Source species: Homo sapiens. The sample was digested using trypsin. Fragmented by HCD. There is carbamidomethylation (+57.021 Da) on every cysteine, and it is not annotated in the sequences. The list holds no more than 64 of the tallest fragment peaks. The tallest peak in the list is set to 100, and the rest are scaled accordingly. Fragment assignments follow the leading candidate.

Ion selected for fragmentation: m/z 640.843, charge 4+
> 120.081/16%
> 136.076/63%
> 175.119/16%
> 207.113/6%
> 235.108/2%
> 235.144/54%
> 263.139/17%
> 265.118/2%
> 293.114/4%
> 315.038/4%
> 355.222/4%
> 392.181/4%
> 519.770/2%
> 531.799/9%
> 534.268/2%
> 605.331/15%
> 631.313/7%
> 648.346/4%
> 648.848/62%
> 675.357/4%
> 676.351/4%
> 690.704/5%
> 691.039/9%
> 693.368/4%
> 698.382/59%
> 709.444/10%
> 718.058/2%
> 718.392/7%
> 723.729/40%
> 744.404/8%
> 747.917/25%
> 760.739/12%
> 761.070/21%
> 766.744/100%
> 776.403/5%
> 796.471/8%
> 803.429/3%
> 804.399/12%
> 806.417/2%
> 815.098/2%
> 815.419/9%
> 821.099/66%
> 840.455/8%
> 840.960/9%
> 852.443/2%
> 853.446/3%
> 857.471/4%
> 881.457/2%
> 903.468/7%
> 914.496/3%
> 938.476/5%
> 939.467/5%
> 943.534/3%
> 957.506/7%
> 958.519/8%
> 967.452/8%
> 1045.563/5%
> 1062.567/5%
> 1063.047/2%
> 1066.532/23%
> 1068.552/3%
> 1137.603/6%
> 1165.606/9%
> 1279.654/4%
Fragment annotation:
766.74 → y19³⁺
821.10 → y20³⁺
136.08 → imm(Y)
648.85 → y10²⁺
698.38 → y11²⁺
235.14 → a2
723.73 → y18³⁺
747.92 → y12²⁺
1066.53 → b9
263.14 → b2
120.08 → imm(F)
175.12 → y1
605.33 → y9²⁺
840.96 → y14²⁺+i
531.80 → y8²⁺
691.04 → y17³⁺+i
1165.61 → b10
744.40 → y5-NH3
840.46 → y14²⁺
957.51 → y16²⁺
631.31 → y4-NH3
1137.60 → a10
207.11 → internal SF-CO
938.48 → b8
690.70 → y17³⁺
1045.56 → y8-NH3
392.18 → b3
293.11 → internal YE
648.35 → y4
676.35 → b12²⁺
1279.65 → y10-NH3
803.43 → y13-NH3²⁺
265.12 → internal YE-CO
235.11 → internal SF
881.46 → b7
Leading candidate: VYEVRSFGQVVSFSTLIMWRR (0.99)
Formula: C118H182N32O30S; Monoisotopic mass: 2559.3420 Da; Cleavages seen: 14 of 20; Precursor neutral mass: 2559.343 Da; Residues the ladder does not order: S6-F7, S14-I17, M18-R20